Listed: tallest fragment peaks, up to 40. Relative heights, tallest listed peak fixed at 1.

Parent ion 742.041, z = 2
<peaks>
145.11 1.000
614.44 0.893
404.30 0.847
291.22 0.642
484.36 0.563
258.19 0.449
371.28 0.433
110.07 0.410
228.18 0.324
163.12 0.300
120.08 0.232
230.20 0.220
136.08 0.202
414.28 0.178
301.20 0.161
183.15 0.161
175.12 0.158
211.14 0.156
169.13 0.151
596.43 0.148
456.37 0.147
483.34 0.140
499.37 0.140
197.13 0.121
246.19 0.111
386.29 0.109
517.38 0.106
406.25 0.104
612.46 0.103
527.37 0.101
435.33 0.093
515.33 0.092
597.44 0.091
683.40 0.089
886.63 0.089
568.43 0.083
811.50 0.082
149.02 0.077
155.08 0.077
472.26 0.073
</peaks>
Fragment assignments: y1 = 291.22; y2 = 404.30; y3 = 517.38; y4 = 614.44; y5 = 886.63; b1 = 258.19; b2 = 371.28; b3 = 484.36; b4 = 597.44; b5²⁺ = 435.33; y2-H2O = 386.29; y3-H2O = 499.37; y4-H2O = 596.43; a1 = 230.20; a3 = 456.37; internal-PI-CO = 183.15; internal-PI = 211.14; internal-LK[+144.1021]P = 483.34; internal-ILLK[+144.1021] = 612.46; intact tag = 145.11
Rank 1: [+144.1021]-IILLK[+144.1021]PIIK[+144.1021], almost certain, 99%
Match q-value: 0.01; Protein: Cytoskeleton-associated protein 5 (CKAP5, Q14008); Position in protein: 159-167; Protein's organism: Homo sapiens; Observed mass: 1482.067 Da; Order taken from the database: none

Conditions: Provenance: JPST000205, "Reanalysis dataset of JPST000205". Derived from Homo sapiens. Quantitative proteomics comparing a metastatic clone of the colorectal cancer cell line HCT116 with its non-metastatic parent clone. Samples were iTRAQ 4-plex labelled (metastatic: 116/117. Conditions of this sample: strain: HCT116; material: cells; health: colorectal cancer; itraq mix: metastatic clone (116, 117) vs non-metastatic parent clone (114, 115). For digestion, trypsin was used. Instrument | LTQ Orbitrap Velos.